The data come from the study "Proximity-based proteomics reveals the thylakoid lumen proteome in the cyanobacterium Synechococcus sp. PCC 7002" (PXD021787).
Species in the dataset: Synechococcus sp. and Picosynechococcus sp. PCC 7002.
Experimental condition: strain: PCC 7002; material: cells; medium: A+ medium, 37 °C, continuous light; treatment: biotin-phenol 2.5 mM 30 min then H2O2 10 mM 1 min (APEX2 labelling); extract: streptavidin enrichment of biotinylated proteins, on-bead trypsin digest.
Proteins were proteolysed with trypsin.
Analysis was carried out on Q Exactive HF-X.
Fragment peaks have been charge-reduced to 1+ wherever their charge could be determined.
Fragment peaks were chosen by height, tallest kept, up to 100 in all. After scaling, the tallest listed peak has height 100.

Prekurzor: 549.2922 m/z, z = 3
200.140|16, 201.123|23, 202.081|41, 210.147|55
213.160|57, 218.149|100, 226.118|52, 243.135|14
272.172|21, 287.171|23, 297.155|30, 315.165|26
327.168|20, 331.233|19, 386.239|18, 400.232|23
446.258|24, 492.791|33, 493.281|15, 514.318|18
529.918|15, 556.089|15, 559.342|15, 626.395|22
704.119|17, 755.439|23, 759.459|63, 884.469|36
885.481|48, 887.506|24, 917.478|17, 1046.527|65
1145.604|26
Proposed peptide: SVGGSLVEDDKIDLAK
Probability correct: 90%
Molecular formula: C70H120N18O27; Error: -1.4 ppm; Share of listed intensity explained: 42%; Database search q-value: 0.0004; Protein match: Phosphoglycerate kinase (pgk, B1XNQ1); Measured neutral mass: 1644.855 Da; Residues whose order the peaks leave open: S1-L6, D9-K11, A15-K16
Matched peaks:
ion	m/z
y2-H2O	200.140
y2-NH3	201.123
int GGS	202.081
y2	218.149
b3-H2O	226.118
int GGSL	315.165
y3	331.233
y4	446.258
y5	559.342
y8	917.478
y9	1046.527
y10	1145.604